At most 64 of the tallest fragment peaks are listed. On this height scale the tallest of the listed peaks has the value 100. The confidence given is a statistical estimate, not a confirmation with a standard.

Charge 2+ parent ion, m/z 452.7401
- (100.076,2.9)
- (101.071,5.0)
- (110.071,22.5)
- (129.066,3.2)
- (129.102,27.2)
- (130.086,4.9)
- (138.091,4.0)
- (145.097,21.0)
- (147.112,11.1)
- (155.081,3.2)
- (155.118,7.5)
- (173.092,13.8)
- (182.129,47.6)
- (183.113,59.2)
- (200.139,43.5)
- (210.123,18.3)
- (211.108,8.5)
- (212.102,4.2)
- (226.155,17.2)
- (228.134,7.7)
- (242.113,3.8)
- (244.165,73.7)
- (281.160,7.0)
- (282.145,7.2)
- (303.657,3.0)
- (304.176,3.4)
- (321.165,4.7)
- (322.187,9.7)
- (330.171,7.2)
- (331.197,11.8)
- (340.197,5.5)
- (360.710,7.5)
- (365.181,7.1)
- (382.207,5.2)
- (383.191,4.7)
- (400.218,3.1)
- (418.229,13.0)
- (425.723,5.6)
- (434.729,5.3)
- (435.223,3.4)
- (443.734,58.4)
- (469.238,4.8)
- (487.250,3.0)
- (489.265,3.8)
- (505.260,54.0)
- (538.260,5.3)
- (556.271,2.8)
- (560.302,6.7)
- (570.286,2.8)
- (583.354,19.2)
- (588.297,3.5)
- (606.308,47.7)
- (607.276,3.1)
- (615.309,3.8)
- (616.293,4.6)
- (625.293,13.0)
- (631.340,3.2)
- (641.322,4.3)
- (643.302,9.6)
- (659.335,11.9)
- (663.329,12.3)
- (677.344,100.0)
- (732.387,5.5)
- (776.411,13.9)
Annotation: 147.11: y1; 244.17: y2; 331.20: y3; 418.23: y4; 505.26: y5; 606.31: y6; 303.66: y6(2+); 677.34: y7; 776.41: y8; 228.13: b2; 400.22: b4; 487.25: b5; 129.10: y1-H2O; 130.09: y1-NH3; 226.16: y2-H2O; 588.30: y6-H2O; 659.34: y7-H2O; 330.17: y7-H2O(2+); 210.12: b2-H2O; 211.11: b2-NH3; 281.16: b3-H2O; 282.15: b3-NH3; 382.21: b4-H2O; 383.19: b4-NH3; 469.24: b5-H2O; 556.27: b6-H2O; 643.30: b7-H2O; 101.07: a1; 200.14: a2; 443.73: precursor-H2O(2+); 145.10: int(AT-CO); 155.08: int(AT-H2O); 173.09: int(AT)
Putative IDs:
1) QVATSSSPK - 99%
Elemental formula: C37H65N11O15; Backbone bonds with an ion: 8 of 8; Protein: Nascent polypeptide-associated complex subunit alpha, muscle-specific form (NACA, E9PAV3); Protein positions: 1483-1491; Species: Homo sapiens; Measured neutral mass: 903.466 Da; Stretches of unproven order: none

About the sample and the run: The sample was obtained from Homo sapiens. Sample details: material: right atrium biopsy; clinical group: mitral valve regurgitation; fraction: 3. The digesting enzyme was trypsin. The peptide ions were fragmented by HCD; the mass spectrometer was Q Exactive.